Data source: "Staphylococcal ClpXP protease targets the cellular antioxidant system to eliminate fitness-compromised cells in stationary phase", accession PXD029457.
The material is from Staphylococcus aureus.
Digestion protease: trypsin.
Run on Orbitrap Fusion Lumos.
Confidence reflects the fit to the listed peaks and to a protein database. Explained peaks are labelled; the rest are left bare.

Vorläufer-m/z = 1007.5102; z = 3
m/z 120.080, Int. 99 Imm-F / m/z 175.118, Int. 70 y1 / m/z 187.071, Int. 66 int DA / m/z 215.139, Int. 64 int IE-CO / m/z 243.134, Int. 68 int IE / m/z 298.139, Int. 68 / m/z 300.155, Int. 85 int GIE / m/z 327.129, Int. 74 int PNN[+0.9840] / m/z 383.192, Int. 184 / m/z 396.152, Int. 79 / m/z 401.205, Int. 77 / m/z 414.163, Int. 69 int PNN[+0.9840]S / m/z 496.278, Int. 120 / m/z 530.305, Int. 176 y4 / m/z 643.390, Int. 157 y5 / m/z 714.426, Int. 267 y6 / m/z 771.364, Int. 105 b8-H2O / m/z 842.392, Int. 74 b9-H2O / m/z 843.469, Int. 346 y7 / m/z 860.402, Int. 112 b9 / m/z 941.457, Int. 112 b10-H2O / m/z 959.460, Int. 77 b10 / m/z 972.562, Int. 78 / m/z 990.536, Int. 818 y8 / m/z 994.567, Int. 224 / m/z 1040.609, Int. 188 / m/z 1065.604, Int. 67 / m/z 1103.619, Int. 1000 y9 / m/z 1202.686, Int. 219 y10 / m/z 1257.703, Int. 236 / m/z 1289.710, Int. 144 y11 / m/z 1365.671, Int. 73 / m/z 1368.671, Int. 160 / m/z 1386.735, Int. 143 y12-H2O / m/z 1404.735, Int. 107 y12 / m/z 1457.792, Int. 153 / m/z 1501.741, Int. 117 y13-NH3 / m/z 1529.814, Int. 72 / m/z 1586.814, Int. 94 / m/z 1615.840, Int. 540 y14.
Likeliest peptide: SGSIELSDAVFGIEPNN[+0.9840]SVLFEAINLQR [more likely than not, 70%]; SGSIELSDAVFGIEPN[+0.9840]NSVLFEAINLQR [less likely, 20%]
Positional isomers that this scan does not fully resolve.
Protein's organism: Staphylococcus aureus
Measured neutral mass: 3019.509 Da